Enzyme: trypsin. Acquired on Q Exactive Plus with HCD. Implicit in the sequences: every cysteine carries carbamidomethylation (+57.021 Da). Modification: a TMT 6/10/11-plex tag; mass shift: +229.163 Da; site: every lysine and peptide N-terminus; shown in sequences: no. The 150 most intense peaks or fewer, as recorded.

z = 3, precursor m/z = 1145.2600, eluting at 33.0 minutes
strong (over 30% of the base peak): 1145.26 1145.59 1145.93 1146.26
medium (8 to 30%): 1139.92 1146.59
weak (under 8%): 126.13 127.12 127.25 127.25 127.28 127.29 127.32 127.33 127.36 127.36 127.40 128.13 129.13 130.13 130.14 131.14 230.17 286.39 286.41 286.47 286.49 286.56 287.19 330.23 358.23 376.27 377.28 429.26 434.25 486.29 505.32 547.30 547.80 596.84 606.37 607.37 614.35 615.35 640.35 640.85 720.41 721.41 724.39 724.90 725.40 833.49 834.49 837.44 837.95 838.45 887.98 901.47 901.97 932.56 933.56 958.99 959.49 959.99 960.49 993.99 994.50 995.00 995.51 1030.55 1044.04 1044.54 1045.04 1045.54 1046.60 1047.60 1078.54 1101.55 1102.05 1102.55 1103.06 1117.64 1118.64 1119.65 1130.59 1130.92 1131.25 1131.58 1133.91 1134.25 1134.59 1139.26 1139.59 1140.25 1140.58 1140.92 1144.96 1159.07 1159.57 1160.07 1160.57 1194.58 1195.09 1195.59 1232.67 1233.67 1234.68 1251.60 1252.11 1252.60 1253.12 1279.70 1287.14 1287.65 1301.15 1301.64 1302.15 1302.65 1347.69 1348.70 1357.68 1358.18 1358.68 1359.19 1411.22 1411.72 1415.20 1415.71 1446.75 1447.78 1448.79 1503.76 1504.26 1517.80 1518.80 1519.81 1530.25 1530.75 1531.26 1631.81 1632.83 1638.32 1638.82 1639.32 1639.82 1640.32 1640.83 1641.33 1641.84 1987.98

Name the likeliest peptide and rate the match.
GAAGGAPRPEVSPAPEQDAVDDANVLNTEK
P(correct): 99%

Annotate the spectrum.
126.13 -> reporter ion, 127.12 -> reporter ion, 128.13 -> reporter ion, 129.13 -> reporter ion, 130.13 -> reporter ion, 130.14 -> reporter ion, 131.14 -> reporter ion, 230.17 -> cleaved tag, 287.19 -> b1, 330.23 -> a2, 358.23 -> b2, 376.27 -> y1, 377.28 -> y1 M+1, 429.26 -> b3, 434.25 -> b8(2+), 486.29 -> b4, 505.32 -> y2, 547.30 -> b10(2+), 547.80 -> b10(2+) M+1, 596.84 -> b11(2+), 606.37 -> y3, 607.37 -> y3 M+1, 614.35 -> b6, 615.35 -> b6 M+1, 640.35 -> b12(2+), 640.85 -> b12(2+) M+1, 720.41 -> y4, 721.41 -> y4 M+1, 724.39 -> b14(2+), 724.90 -> b14(2+) M+1, 725.40 -> b14(2+) M+2, 833.49 -> y5, 834.49 -> y5 M+1, 837.44 -> b16(2+), 837.95 -> b16(2+) M+1, 838.45 -> b16(2+) M+2, 901.47 -> b17(2+), 901.97 -> b17(2+) M+1, 932.56 -> y6, 933.56 -> y6 M+1, 958.99 -> b18(2+), 959.49 -> b18(2+) M+1, 959.99 -> b18(2+) M+2, 960.49 -> b18(2+) M+3, 993.99 -> y16(2+), 994.50 -> b19(2+), 995.00 -> b19(2+) M+1, 995.51 -> b19(2+) M+2, 1044.04 -> b20(2+), 1044.54 -> b20(2+) M+1, 1045.04 -> b20(2+) M+2, 1045.54 -> b20(2+) M+3, 1046.60 -> y7, 1047.60 -> y7 M+1, 1101.55 -> b21(2+), 1102.05 -> b21(2+) M+1, 1102.55 -> b21(2+) M+2, 1103.06 -> b21(2+) M+3, 1117.64 -> y8, 1118.64 -> y8 M+1, 1119.65 -> y8 M+2, 1139.26 -> prec-H2O(3+), 1139.59 -> prec-NH3(3+), 1139.92 -> prec-NH3(3+) M+1, 1140.25 -> prec-NH3(3+) M+2, 1140.58 -> prec-NH3(3+) M+3, 1145.26 -> prec(3+), 1145.59 -> prec(3+) M+1, 1145.93 -> prec(3+) M+2, 1146.26 -> prec(3+) M+3, 1159.07 -> b22(2+), 1159.57 -> b22(2+) M+1, 1160.07 -> b22(2+) M+2, 1160.57 -> b22(2+) M+3, 1194.58 -> b23(2+), 1195.09 -> b23(2+) M+1, 1195.59 -> b23(2+) M+2, 1232.67 -> y9, 1233.67 -> y9 M+1, 1234.68 -> y9 M+2, 1251.60 -> b24(2+), 1252.11 -> b24(2+) M+1, 1252.60 -> b24(2+) M+2, 1253.12 -> b24(2+) M+3, 1279.70 -> b12, 1301.15 -> b25(2+), 1301.64 -> b25(2+) M+1, 1302.15 -> b25(2+) M+2, 1302.65 -> b25(2+) M+3, 1347.69 -> y10, 1348.70 -> y10 M+1, 1357.68 -> b26(2+), 1358.18 -> b26(2+) M+1, 1358.68 -> b26(2+) M+2, 1359.19 -> b26(2+) M+3, 1446.75 -> y11, 1447.78 -> b14, 1448.79 -> b14 M+1, 1517.80 -> y12, 1518.80 -> y12 M+1, 1519.81 -> y12 M+2, 1530.25 -> y28-NH3(2+), 1530.75 -> y28-NH3(2+) M+1, 1531.26 -> y28-NH3(2+) M+2, 1632.83 -> y13

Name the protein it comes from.
Sensory/regulatory protein RpfC (DQK91_00785, A0A6P1ZMH7), residues 869 to 898 (not unique: other genes encoding it, 1).